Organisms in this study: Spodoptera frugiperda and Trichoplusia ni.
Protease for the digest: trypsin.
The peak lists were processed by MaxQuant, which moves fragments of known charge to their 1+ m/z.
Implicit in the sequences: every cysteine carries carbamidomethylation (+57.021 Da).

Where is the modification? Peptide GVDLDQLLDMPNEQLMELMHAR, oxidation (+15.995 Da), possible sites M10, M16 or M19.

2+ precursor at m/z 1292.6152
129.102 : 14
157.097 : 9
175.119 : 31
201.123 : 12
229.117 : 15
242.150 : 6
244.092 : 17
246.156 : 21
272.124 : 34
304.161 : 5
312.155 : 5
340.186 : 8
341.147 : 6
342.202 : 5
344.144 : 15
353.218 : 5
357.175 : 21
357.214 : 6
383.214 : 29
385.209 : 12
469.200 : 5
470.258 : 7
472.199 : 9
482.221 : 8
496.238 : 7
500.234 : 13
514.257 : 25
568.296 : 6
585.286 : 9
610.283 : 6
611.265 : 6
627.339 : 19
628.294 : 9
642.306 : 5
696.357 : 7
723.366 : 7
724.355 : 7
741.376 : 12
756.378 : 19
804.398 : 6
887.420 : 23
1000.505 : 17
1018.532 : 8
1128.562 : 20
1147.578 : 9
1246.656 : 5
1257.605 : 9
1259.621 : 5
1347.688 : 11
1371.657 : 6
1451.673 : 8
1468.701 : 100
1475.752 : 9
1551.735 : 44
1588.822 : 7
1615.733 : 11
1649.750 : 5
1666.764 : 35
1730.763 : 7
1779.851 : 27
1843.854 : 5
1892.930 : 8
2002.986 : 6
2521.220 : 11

The modification lies on M10, hence GVDLDQLLDM[+15.9949]PNEQLMELMHAR. With the modification on M10 there is a fit to y7 at 887.420, y9 at 1128.562 and y12 at 1468.701; with it on M16 there is not. Ion evidence (y4 at 514.257, y7 at 887.420 and y12 at 1468.701) fits M10, not M19.

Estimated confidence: 99%
Peak annotations: a2 (129.102), b2 (157.097), y1 (175.119), int(DL-CO) (201.123), int(DL) (229.117), int(QL) (242.150), int(DQ) (244.092), y2 (246.156), b3 (272.124), int(PNE) (341.147), int(LLD) (342.202), int(DLD) (344.144), int(LDQ) (357.175), a4 (357.214), y3 (383.214), b4 (385.209), int(PNEQ) (469.200), int(LDQL) (470.258), b5-H2O (482.221), b5 (500.234), y4 (514.257), b6-H2O (610.283), b6-NH3 (611.265), y5 (627.339), b6 (628.294), b7-H2O (723.366), b7-NH3 (724.355), b7 (741.376), y6 (756.378), y7 (887.420), y8 (1000.505), y9 (1128.562), y10 (1257.605), y11 (1371.657), y12-NH3 (1451.673), y12 (1468.701), y13-CH4SO (1551.735), y13 (1615.733), y14-CH4SO (1666.764), y14 (1730.763), y15-CH4SO (1779.851), y15 (1843.854), y16-CH4SO (1892.930)